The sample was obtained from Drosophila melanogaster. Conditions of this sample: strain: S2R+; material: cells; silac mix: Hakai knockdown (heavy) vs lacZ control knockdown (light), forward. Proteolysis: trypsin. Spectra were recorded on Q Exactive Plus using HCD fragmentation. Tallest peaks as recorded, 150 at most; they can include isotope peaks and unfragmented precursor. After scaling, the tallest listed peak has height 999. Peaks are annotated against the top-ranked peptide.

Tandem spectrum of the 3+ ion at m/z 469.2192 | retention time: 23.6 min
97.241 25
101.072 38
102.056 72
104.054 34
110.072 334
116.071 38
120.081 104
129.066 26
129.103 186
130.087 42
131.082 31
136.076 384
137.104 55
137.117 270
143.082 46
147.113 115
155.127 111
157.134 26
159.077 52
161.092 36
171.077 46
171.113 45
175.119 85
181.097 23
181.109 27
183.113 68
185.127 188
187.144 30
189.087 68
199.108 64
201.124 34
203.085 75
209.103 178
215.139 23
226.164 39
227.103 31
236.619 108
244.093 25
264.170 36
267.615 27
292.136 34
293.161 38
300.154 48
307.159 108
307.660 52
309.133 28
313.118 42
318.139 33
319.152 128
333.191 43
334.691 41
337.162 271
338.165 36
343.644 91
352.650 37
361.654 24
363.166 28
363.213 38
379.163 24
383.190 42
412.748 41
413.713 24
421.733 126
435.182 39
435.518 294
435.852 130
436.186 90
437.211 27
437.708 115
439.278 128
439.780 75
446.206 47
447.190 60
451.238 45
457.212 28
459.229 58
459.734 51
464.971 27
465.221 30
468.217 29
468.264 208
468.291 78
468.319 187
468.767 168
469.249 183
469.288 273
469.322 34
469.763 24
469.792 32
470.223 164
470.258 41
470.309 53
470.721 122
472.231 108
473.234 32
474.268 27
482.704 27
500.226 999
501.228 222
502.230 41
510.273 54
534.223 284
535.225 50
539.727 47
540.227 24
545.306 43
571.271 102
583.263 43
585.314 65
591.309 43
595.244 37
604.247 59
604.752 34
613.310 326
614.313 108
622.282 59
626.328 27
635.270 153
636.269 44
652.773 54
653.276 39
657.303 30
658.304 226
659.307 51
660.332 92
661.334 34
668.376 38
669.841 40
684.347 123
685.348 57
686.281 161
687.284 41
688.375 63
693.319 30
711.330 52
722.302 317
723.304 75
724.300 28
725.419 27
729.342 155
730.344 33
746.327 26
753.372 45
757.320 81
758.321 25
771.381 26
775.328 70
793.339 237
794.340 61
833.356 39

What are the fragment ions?
ion	m/z
y1	185.127
y2	300.154
y3	447.190
y4	534.223
y4 2+	267.615
y5	635.270
y5 2+	318.139
y6	722.302
y6 2+	361.654
y7	793.339
b2	209.103
b3	337.162
b4	500.226
b5	613.310
b5 2+	307.159
b6	684.347
b7	771.381
y3-CH4SO	383.190
y4-CH4SO	470.223
y5-CH4SO	571.271
y5-H2O 2+	309.133
y6-CH4SO	658.304
y6-H2O 2+	352.650
y7-CH4SO	729.342
y7-H2O	775.328
b3-H2O	319.152
b7-H2O	753.372
a2	181.109
a4	472.231
a5	585.314
int(AS-CO)	131.082
int(AS)	159.077
int(ST-CO)	161.092
int(ST-H2O)	171.077
int(ST)	189.087
int(AQY)	363.166
imm Q	101.072
imm M	104.054
imm H	110.072
imm Y	136.076
b5 2+ M+1	307.660
b3 M+1	338.165
a4 M+1	473.234
b4 M+1	501.228
b4 M+2	502.230
y4 M+1	535.225
b5 M+1	614.313
y5 M+1	636.269
y6-CH4SO M+1	659.307
b6 M+1	685.348
y6 M+1	723.304
y6 M+2	724.300
y7-CH4SO M+1	730.344
y7 M+1	794.340

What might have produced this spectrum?
HAQYLASTSM(ox)DR(+10)
Assignment confidence: secure, 99%

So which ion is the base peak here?
m/z 500.226, ion b4, the first 4 residues (HAQY), charge 1+.